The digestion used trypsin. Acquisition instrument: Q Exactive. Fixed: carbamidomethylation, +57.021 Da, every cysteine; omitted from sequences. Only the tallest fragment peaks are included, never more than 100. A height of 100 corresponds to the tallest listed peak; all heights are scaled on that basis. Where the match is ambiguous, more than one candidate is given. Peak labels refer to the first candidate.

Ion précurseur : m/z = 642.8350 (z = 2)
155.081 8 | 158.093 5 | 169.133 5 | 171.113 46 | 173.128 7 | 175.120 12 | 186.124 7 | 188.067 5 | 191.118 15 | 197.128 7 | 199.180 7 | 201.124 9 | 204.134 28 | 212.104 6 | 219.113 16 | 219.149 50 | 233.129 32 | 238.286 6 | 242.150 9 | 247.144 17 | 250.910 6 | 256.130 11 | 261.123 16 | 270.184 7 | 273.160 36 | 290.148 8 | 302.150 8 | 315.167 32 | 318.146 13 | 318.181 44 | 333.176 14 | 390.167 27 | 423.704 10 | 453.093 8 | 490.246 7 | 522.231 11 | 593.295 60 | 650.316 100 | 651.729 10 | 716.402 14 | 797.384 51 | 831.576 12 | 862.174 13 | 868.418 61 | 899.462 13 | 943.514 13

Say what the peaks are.
204.134,y2 +GK
333.176,y3 +E
593.295,y5 +PY
650.316,y6 +G
797.384,y7 +F
868.418,y8 +A
171.113,b2 +VA
318.181,b3 +F
186.124,y2-H2O
315.167,y3-H2O
155.081,internal GP
191.118,internal AF-CO
219.113,internal AF
219.149,internal FV-CO
233.129,internal PY-CO
247.144,internal FV
261.123,internal PY
302.150,internal FGP
318.146,internal GPY
390.167,internal PYE

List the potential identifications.
VAFVAFGPYEGK (0.99)

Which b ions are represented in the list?
b2 and b3.

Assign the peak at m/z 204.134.
Ion y2 is the peak at m/z 204.134: the last 2 residues (GK), charge 1+.